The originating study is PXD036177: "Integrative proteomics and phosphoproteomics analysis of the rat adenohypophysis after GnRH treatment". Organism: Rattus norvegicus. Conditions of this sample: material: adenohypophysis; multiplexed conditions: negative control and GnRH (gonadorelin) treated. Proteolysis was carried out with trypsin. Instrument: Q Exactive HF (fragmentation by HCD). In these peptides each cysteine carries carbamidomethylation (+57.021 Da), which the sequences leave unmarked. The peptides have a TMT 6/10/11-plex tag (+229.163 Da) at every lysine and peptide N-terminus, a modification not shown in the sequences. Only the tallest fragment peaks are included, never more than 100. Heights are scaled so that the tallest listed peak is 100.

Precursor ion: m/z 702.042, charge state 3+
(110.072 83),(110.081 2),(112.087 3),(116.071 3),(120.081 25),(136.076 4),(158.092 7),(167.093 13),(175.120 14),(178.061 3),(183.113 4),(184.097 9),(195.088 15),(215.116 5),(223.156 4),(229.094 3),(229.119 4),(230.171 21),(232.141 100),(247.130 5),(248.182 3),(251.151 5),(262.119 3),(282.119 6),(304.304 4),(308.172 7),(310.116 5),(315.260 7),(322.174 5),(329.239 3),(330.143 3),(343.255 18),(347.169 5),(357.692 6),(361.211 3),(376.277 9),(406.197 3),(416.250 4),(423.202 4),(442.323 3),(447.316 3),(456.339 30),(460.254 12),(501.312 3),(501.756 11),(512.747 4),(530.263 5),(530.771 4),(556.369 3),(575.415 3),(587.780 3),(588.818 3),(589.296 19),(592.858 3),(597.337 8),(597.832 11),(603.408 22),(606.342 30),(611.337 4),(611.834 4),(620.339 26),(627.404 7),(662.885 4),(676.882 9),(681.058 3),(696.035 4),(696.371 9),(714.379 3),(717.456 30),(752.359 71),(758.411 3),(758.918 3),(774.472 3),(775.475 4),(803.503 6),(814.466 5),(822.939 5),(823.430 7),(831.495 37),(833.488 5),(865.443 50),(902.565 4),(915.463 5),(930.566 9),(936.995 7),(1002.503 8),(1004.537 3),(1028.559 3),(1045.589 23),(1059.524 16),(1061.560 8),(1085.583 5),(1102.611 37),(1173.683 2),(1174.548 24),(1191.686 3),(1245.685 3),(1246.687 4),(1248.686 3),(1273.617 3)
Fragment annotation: y1 at 175.120; y2 at 232.141; y3 at 347.169; y4 at 460.254; y5 at 589.296; y6 at 752.359; y7 at 865.443; y8 at 1002.503; y8++ at 501.756; y9 at 1059.524; y9++ at 530.263; y10 at 1174.548; y10++ at 587.780; y11 at 1273.617; b1 at 343.255; b2 at 456.339; b3 at 603.408; b4 at 717.456; b5 at 831.495; b6 at 930.566; b7 at 1045.589; b8 at 1102.611; b9++ at 620.339; b10++ at 676.882; b11++ at 758.411; b12++ at 822.939; b14++ at 936.995; y1-NH3 at 158.092; y2-NH3 at 215.116; y3-NH3 at 330.143; b5-NH3 at 814.466; b7-NH3 at 1028.559; b8-NH3 at 1085.583; b9-H2O++ at 611.337; a1 at 315.260; a3 at 575.415; a5 at 803.503; a6 at 902.565; prec-H2O+++ at 696.035; prec-NH3+++ at 696.371; int GH-CO at 167.093; int GH at 195.088; int HL-CO at 223.156; int NN at 229.094; int LD at 229.119; int HL at 251.151; int FN at 262.119; int GHL at 308.172; int DGH at 310.116; int LYE at 406.197; int DGHL at 423.202; imm H at 110.072; imm R-NH3 at 112.087; imm F at 120.081; imm Y at 136.076; tag ion at 230.171; b9-H2O++ M+1 at 611.834; b11++ M+1 at 758.918
Likeliest peptide: ILFNNVDGHLYELDGR
Match probability: 0.99
Mods: only the fixed ones
Chemical formula: C92[13C]4H147N24[15N]O28
Monoisotopic mass: 2103.0952 Da
Explained intensity: 81%
Bond coverage: 15 of 15
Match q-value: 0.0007
Source protein: Ubiquitin carboxyl-terminal hydrolase isozyme L1 (Uchl1, Q00981)
Observed mass: 2103.104 Da